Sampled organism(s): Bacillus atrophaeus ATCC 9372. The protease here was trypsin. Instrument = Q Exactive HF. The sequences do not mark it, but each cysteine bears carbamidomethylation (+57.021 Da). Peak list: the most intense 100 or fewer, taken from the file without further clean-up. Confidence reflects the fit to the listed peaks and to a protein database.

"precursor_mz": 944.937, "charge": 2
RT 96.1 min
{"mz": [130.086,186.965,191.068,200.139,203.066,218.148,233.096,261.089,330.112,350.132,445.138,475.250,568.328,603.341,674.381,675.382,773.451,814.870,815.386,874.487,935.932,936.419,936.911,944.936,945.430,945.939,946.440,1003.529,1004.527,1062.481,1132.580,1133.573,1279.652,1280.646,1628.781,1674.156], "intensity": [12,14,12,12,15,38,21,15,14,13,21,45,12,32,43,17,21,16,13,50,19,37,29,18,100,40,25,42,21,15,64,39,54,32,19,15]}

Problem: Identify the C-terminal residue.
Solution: Lysine, K.

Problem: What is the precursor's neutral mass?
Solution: It comes to 1887.859 Da, via (m/z − 1.00728) × 2.

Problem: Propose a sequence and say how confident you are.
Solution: EMSDFFEETVAKGAEAK, confident

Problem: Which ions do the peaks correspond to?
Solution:
ion	m/z
y2	218.148
y5	475.250
y6	603.341
y7	674.381
y8	773.451
y9	874.487
y10	1003.529
y11	1132.580
y12	1279.652
y15	1628.781
b2	261.089
y1-NH3	130.086
y2-H2O	200.139
b3-H2O	330.112
b4-H2O	445.138
a2	233.096
p-H2O^2	935.932
p-NH3^2	936.419
p^2	944.936
int(SD)	203.066
int(SDF)	350.132
y7 iso1	675.382
y10 iso1	1004.527
y12 iso1	1280.646

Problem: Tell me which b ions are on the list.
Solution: b2.

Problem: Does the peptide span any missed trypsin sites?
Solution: n = 1; after K12.

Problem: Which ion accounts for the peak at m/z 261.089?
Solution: Ion: b2. m/z: 261.089. Corresponds to the first 2 residues (EM), charge 1+.

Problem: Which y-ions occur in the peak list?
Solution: y2, y5, y6, y7, y8, y9, y10, y11, y12 and y15.